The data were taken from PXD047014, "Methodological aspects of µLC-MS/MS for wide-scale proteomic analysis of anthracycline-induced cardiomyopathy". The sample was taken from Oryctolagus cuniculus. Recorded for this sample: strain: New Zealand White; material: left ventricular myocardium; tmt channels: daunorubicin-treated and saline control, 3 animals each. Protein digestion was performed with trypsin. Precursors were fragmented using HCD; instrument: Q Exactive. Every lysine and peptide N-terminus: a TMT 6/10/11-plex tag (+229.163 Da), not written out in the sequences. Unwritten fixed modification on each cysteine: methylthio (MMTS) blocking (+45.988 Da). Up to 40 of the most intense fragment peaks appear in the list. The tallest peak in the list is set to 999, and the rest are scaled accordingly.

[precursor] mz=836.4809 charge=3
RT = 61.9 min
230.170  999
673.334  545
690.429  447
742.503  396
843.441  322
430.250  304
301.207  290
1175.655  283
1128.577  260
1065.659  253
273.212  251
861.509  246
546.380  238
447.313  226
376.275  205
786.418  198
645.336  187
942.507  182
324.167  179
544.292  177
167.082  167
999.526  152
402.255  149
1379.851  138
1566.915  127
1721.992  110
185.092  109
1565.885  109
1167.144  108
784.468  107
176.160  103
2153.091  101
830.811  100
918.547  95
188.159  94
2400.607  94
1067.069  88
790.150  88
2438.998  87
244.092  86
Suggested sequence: AENEIGVGEPSLPSRPVVAK (99%)
Chemical formula: C105[13C]8H189N27[15N]2O34; Calculated mass: 2506.4161 Da; Matched intensity: 78%; Bonds covered: 13 of 19; Observed mass: 2506.421 Da; Stretches of unproven order: P10-R15, P16-V17
Fragment assignments: 376.275 y1, 447.313 y2, 546.380 y3, 742.503 y5, 1379.851 y11, 690.429 y11^2, 861.509 y15^2, 301.207 b1, 430.250 b2, 544.292 b3, 673.334 b4, 786.418 b5, 843.441 b6, 942.507 b7, 999.526 b8, 1128.577 b9, 1065.659 y8-NH3, 273.212 a1, 402.255 a2, 645.336 a4, 167.082 internal PS-H2O, 185.092 internal PS, 244.092 internal EN, 230.170 cleaved tag